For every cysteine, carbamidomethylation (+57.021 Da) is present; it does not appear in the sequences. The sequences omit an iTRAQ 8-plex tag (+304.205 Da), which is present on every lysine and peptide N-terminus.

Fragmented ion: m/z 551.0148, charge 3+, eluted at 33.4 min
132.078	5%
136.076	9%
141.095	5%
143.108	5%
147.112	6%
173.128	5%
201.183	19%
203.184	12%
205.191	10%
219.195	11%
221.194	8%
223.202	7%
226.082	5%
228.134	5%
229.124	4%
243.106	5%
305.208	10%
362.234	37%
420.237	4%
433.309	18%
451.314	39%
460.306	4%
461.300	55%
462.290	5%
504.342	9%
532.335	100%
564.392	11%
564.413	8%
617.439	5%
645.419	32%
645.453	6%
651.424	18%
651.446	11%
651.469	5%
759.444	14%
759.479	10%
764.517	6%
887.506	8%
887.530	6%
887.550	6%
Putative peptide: GVALNQLSLK
Confidence: firm
PTMs: only the fixed ones
Chemical formula: C60[13C]14H131N19[15N]2O20
Monoisotopic mass: 1650.0290 Da
Error: -3.9 ppm
Intensity explained: 64%
Backbone bonds with an ion: 9 of 9
Source protein: Argininosuccinate lyase (ASL, A0ABI7XXS6)
Organism: Felis catus
Observed mass: 1650.023 Da
Peak labels: 451.314 y1 | 564.413 y2 | 651.424 y3 | 764.517 y4 | 362.234 b1 | 461.300 b2 | 532.335 b3 | 645.419 b4 | 759.479 b5 | 887.530 b6 | 433.309 a2 | 504.342 a3 | 228.134 int. LN | 243.106 int. NQ

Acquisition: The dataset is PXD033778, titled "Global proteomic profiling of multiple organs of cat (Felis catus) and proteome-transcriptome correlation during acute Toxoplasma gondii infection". Organism of origin: Felis catus. Recorded for this sample: time: 7 days post-infection. Peptides were produced with trypsin as the protease. MS instrument: TripleTOF 5600.